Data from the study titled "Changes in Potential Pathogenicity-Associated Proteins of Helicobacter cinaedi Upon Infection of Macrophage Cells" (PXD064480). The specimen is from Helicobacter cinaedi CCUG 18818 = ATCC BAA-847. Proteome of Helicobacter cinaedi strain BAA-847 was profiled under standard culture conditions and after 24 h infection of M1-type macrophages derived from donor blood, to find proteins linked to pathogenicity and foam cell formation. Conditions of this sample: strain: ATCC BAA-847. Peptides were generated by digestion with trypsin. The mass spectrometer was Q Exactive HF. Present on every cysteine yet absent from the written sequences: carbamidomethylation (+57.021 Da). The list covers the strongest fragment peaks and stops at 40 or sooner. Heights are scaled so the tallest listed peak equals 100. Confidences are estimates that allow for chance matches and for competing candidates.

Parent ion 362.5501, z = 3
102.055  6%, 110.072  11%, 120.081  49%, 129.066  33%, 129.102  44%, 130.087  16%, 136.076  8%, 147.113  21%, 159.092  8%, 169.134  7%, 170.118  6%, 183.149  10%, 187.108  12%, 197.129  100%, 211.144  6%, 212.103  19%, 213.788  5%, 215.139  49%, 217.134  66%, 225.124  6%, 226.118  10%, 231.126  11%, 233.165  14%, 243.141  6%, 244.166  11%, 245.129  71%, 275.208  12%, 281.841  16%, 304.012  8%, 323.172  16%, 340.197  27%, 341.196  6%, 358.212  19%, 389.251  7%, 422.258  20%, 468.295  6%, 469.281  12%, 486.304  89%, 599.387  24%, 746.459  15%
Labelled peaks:
102.055,a(1)
120.081,imm(F)
129.102,y(1)-H2O
130.087,y(1)-NH3
147.113,y(1)
215.139,a(2)
225.124,b(2)-H2O
275.208,y(2)
281.841,y(7)³⁺
340.197,int(PNK)
358.212,int(IPF)
389.251,y(3)
422.258,y(7)²⁺
468.295,y(4)-H2O
469.281,y(4)-NH3
486.304,y(4)
599.387,y(5)
746.459,y(6)
What it could be: {"EIPFIPNKK": "99%"}
Monoisotopic mass: 1084.6281 Da
Precursor error: +0.4 ppm
Matched intensity: 50%
Protein's organism: Helicobacter cinaedi
Residues whose order the peaks leave open: E1-I2